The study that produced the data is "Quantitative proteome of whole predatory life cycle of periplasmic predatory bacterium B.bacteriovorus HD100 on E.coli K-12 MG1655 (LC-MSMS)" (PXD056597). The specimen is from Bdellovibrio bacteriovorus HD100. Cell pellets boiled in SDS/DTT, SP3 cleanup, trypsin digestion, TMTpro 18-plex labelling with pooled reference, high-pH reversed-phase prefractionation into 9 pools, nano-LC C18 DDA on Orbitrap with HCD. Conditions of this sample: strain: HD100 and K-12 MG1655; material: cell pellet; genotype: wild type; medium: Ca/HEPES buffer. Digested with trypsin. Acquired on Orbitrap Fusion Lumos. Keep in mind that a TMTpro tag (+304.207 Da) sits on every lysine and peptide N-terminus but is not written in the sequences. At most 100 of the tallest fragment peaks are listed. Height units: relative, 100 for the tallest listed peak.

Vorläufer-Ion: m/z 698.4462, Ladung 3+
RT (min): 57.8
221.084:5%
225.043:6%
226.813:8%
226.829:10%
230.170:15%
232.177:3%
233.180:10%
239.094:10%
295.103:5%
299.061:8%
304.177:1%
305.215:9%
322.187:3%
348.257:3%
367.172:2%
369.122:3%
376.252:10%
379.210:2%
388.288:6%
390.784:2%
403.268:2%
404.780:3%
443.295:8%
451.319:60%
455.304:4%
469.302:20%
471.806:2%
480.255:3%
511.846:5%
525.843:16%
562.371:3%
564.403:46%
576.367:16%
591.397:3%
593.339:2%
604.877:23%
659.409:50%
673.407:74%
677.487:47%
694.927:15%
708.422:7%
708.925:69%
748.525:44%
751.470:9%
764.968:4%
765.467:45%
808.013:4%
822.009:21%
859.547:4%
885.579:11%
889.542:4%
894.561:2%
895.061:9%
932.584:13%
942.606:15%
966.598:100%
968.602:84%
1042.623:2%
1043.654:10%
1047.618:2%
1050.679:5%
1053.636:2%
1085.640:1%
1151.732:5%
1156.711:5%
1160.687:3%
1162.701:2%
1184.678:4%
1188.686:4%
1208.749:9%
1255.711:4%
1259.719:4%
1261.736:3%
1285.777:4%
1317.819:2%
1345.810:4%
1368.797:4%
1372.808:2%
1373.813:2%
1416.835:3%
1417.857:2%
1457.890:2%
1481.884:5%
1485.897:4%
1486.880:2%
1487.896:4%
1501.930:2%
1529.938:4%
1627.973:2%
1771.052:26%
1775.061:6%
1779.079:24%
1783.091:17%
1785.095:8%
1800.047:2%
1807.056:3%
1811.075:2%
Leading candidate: AKELTGHALLK
Reliability: high, 99%
Modified residues: only the fixed ones | Theoretical neutral mass: 2092.3190 Da | Mass error: -1.1 ppm | Bond coverage: 10 of 10 | Neutral mass: 2092.317 Da | Order taken from the database: none
Matched peaks:
m/z 451.319: y1
m/z 564.403: y2
m/z 677.487: y3
m/z 748.525: y4
m/z 885.579: y5
m/z 443.295: y5++
m/z 942.606: y6
m/z 471.806: y6++
m/z 1043.654: y7
m/z 1285.777: y9
m/z 859.547: y10++
m/z 376.252: b1
m/z 404.780: b2++
m/z 469.302: b3++
m/z 1050.679: b4
m/z 525.843: b4++
m/z 1151.732: b5
m/z 576.367: b5++
m/z 1208.749: b6
m/z 604.877: b6++
m/z 1345.810: b7
m/z 673.407: b7++
m/z 1416.835: b8
m/z 708.925: b8++
m/z 1529.938: b9
m/z 765.467: b9++
m/z 822.009: b10++
m/z 348.257: a1
m/z 1317.819: a7
m/z 1501.930: a9
m/z 322.187: int HAL
m/z 367.172: int TGHA
m/z 379.210: int GHAL
m/z 305.215: whole tag